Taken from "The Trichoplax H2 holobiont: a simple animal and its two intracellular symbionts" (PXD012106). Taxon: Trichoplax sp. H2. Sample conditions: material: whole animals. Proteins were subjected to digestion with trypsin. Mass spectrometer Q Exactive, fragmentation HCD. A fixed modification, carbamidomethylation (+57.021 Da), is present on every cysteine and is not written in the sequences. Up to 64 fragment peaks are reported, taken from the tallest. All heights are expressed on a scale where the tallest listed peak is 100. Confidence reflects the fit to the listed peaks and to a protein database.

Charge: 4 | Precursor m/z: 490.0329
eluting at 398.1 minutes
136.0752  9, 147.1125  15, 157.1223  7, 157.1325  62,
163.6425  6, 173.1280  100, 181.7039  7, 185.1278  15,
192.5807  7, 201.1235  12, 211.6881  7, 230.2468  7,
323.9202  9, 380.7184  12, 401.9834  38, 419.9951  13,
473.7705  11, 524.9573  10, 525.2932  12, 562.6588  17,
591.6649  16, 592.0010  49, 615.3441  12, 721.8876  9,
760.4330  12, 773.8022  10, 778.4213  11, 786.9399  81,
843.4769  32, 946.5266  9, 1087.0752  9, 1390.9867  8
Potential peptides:
* LASLLDRLESVTNRLEK | fairly high, 90%
Modified residues: none
Molecular formula: C84H149N25O28
Calculated mass: 1956.1004 Da
Error: +1.1 ppm
Matched intensity: 71%
Bonds covered: 7 of 16
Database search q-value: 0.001
Source protein: C-CAP/cofactor C-like domain-containing protein (TRIADDRAFT_63338, B3S128)
Order taken from the database: L5-E9, S10-V11, T12-E16
Ion assignments:
| m/z | ion |
|---|---|
| 147.1125 | y1 |
| 157.1325 | a2 |
| 173.1280 | internal SL-CO |
| 185.1278 | b2 |
| 201.1235 | internal SL |
| 380.7184 | y6²⁺ |
| 473.7705 | y8²⁺ |
| 524.9573 | y13³⁺ |
| 525.2932 | y13³⁺ iso1 |
| 562.6588 | y14³⁺ |
| 591.6649 | y15³⁺ |
| 615.3441 | y16³⁺ |
| 721.8876 | y12-NH3²⁺ |
| 760.4330 | y6 |
| 778.4213 | y13-NH3²⁺ |
| 786.9399 | y13²⁺ |
| 843.4769 | y14²⁺ |
| 946.5266 | y8 |